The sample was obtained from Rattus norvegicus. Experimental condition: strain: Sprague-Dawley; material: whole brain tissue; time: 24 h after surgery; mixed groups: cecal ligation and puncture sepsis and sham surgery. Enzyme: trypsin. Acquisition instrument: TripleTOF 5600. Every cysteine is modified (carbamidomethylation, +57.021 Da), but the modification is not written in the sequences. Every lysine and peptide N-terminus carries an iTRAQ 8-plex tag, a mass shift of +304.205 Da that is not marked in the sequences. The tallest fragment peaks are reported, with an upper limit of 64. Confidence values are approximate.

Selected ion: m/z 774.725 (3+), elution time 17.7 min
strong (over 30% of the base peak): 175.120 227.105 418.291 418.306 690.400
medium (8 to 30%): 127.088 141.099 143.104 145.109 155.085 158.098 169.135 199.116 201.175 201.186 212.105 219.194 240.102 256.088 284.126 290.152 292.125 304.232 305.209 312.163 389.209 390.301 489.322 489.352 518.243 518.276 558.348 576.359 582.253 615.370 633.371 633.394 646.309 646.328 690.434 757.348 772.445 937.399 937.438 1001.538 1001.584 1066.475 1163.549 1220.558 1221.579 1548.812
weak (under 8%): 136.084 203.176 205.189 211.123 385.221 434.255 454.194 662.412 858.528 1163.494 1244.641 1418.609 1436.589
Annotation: y1 +R = 175.120, y3 +VD = 389.209, y5 +QE = 646.309, y7 +YQ = 937.438, y8 +E = 1066.475, y9 +P = 1163.549, y10 +G = 1220.558, b1 +L = 418.291, b3 +AS = 576.359, b4 +G = 633.394, b5 +G = 690.400, b8 +PVD = 1001.538, b13 = 1548.812, y6-NH3 = 757.348, y12-H2O = 1418.609, b3-H2O = 558.348, b4-H2O = 615.370, a1 = 390.301, a5 = 662.412, whole tag = 305.209
Possible sequences:
1. LASGGPVDTGPEYQQEVDR: near certain, 99%
Modified residues: only the fixed ones
Molecular formula: C92[13C]7H156N27[15N]O36
Precursor neutral mass: 2321.153 Da
Stretches of unproven order: A2-S3, P6-D8, Q15-E16, V17-D18